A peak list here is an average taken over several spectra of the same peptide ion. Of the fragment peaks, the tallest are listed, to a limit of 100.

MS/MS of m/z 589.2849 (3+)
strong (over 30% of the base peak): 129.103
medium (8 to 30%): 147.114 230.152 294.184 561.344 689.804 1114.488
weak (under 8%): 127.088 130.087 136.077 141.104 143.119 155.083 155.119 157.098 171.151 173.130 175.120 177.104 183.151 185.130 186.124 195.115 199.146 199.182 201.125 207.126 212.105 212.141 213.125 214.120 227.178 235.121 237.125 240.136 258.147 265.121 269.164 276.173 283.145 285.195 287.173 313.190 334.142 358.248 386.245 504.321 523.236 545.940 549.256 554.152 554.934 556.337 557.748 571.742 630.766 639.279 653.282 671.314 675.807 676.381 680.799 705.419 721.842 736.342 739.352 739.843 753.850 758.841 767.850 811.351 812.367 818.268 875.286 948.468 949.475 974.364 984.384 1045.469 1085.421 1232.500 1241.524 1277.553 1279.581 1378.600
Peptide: TKGVTYCPHCDGPLFK 99%
Molecular formula: C79H120N20O22S2
Monoisotopic mass: 1764.8327 Da
Backbone bonds with an ion: 8 of 15
From protein: Alkyl hydroperoxide reductase subunit F (ahpF, P35340)
Location: 339-354
Species: Escherichia coli
Annotated peaks: {"129.103": "y1-H2O", "130.087": "y1-NH3", "136.077": "imm Y", "147.114": "y1", "212.141": "b2-H2O", "213.125": "b2-NH3", "230.152": "b2", "240.136": "internal-GVT-H2O", "258.147": "internal-GVT", "269.164": "b3-H2O", "276.173": "y2-H2O", "285.195": "internal-KGV", "287.173": "b3", "294.184": "y2", "358.248": "a4", "386.245": "b4", "504.321": "y4", "561.344": "y5", "736.342": "b7-NH3", "1279.581": "y11"}

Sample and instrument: Biological source: Escherichia coli. Fragmentation by HCD.